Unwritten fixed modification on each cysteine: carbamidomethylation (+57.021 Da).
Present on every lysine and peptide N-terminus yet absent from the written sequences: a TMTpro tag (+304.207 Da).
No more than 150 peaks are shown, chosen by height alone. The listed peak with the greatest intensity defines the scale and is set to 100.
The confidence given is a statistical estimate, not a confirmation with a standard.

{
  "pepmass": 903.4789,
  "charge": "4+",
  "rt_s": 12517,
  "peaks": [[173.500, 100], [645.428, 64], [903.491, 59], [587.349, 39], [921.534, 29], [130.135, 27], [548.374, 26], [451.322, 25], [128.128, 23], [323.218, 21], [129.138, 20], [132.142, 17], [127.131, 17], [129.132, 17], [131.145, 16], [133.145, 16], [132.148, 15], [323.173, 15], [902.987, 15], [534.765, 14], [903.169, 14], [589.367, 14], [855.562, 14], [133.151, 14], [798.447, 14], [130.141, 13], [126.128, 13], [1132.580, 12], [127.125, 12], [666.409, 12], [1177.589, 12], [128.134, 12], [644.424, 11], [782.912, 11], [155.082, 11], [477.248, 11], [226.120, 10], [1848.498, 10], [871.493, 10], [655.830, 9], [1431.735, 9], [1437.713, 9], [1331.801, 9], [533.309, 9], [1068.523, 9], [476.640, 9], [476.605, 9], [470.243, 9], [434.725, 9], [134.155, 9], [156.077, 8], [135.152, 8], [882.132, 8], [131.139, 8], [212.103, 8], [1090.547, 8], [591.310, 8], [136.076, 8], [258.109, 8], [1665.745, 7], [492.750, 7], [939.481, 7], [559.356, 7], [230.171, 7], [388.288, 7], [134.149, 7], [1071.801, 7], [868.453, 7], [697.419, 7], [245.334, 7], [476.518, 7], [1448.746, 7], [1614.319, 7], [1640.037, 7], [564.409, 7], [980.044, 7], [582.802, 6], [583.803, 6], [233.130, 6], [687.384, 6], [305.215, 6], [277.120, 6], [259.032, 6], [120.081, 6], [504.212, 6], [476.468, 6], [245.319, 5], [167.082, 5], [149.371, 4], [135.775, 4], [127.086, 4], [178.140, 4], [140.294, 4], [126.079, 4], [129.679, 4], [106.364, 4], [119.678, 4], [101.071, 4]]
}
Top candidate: GPQPNYESPYPGAPTFGSQPGPPQPLPPK
Estimated probability: 0.90
Competing matches: none close
PTMs: only the fixed ones; Formula: C155[13C]14H250N36[15N]4O47; Theoretical neutral mass: 3609.8753 Da; Precursor error: +3.1 ppm; Order not fixed by the main ion series: G1-Q3, P4-N5, Y6-E7, P9-Y10, P11-Q19, P20-G21, P22-Q24, P25-L26
Assignments: 451.322 y(1)+; 548.374 y(2)+; 645.428 y(3)+; 323.218 y(3)++; 855.562 y(5)+; 589.367 y(8)++; 1331.801 y(10)+; 666.409 y(10)++; 587.349 b(3)+; 798.447 b(5)+; 1090.547 b(7)+; 1177.589 b(8)+; 1437.713 b(10)+; 559.356 a(3)+; 226.120 PGA internal; 323.173 PQP internal; 477.248 PGPPQ internal; 504.212 PNYE internal; 533.309 PPQPL internal; 101.071 Imm-Q; 120.081 Imm-F; 136.076 Imm-Y; 305.215 whole tag; 126.128 reporter ion; 127.125 reporter ion; 127.131 reporter ion; 128.128 reporter ion; 128.134 reporter ion; 129.132 reporter ion; 129.138 reporter ion; 130.135 reporter ion; 130.141 reporter ion; 131.139 reporter ion; 131.145 reporter ion; 132.142 reporter ion; 132.148 reporter ion; 133.145 reporter ion; 133.151 reporter ion; 134.149 reporter ion; 134.155 reporter ion; 135.152 reporter ion

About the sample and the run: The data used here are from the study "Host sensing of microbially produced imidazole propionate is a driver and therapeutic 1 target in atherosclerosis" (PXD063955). Sample origin: Mus musculus. Proteins were digested with trypsin. Spectra were recorded on Orbitrap Fusion using HCD fragmentation.